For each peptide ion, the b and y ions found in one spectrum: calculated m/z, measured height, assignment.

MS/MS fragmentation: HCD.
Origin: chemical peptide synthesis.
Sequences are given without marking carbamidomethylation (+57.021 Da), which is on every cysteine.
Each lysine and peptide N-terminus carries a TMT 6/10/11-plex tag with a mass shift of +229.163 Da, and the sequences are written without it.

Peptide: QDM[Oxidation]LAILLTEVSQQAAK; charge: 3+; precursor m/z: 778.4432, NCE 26
mz 376.276 abund 64 "y1"
mz 431.253 abund 4 "y6^2"
mz 447.313 abund 82 "y2"
mz 473.256 abund 4 "b2"
mz 480.787 abund 4 "y7^2"
mz 518.350 abund 100 "y3"
mz 646.409 abund 61 "y4"
mz 733.375 abund 5 "b4"
mz 774.467 abund 26 "y5"
mz 804.412 abund 20 "b5"
mz 861.499 abund 66 "y6"
mz 917.496 abund 51 "b6"
mz 960.568 abund 22 "y7"
mz 1030.580 abund 33 "b7"
mz 1089.610 abund 13 "y8"
mz 1143.665 abund 18 "b8"
mz 1190.658 abund 11 "y9"
mz 1244.712 abund 11 "b9"
mz 1373.755 abund 8 "b10"
mz 1472.823 abund 12 "b11"
mz 1559.855 abund 8 "b12"

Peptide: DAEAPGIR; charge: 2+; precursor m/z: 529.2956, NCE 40
mz 175.119 abund 82 "y1"
mz 288.203 abund 42 "y2"
mz 345.197 abund 100 "b1"
mz 416.234 abund 7 "b2"
mz 442.277 abund 13 "y4"
mz 513.314 abund 36 "y5"
mz 545.277 abund 30 "b3"
mz 616.314 abund 35 "b4"
mz 642.357 abund 5 "y6"
mz 713.394 abund 85 "y7"
mz 770.388 abund 33 "b6"

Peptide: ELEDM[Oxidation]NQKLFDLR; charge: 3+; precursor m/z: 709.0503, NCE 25
mz 288.203 abund 100 "y2"
mz 705.392 abund 20 "y9^2"
mz 716.366 abund 20 "b4"
mz 919.474 abund 100 "b11^2"

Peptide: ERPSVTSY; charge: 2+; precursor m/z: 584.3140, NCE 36
mz 182.081 abund 100 "y1"
mz 269.113 abund 87 "y2"
mz 359.213 abund 16 "b1"
mz 370.161 abund 11 "y3"
mz 399.737 abund 13 "b5^2"
mz 450.261 abund 52 "b6^2"
mz 493.777 abund 72 "b7^2"
mz 515.314 abund 31 "b2"
mz 653.314 abund 13 "y6"
mz 798.467 abund 29 "b5"
mz 809.415 abund 22 "y7"
mz 899.515 abund 31 "b6"
mz 986.547 abund 22 "b7"

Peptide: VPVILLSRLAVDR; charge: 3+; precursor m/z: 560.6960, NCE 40
mz 175.119 abund 100 "y1"
mz 290.146 abund 5 "y2"
mz 329.239 abund 81 "b1"
mz 365.222 abund 1 "y6^2"
mz 389.214 abund 4 "y3"
mz 408.738 abund 3 "y7^2"
mz 426.291 abund 4 "b2"
mz 460.251 abund 13 "y4"
mz 465.280 abund 2 "y8^2"
mz 521.822 abund 3 "y9^2"
mz 525.360 abund 50 "b3"
mz 554.376 abund 8 "b8^2"
mz 573.336 abund 19 "y5"
mz 578.364 abund 5 "y10^2"
mz 610.918 abund 2 "b9^2"
mz 627.898 abund 3 "y11^2"
mz 638.444 abund 45 "b4"
mz 646.437 abund 6 "b10^2"
mz 676.425 abund 92 "y12^2"
mz 695.971 abund 4 "b11^2"
mz 751.528 abund 20 "b5"
mz 753.484 abund 27 "b12^2"
mz 864.612 abund 3 "b6"
mz 951.644 abund 1 "b7"
mz 1351.842 abund 2 "y12"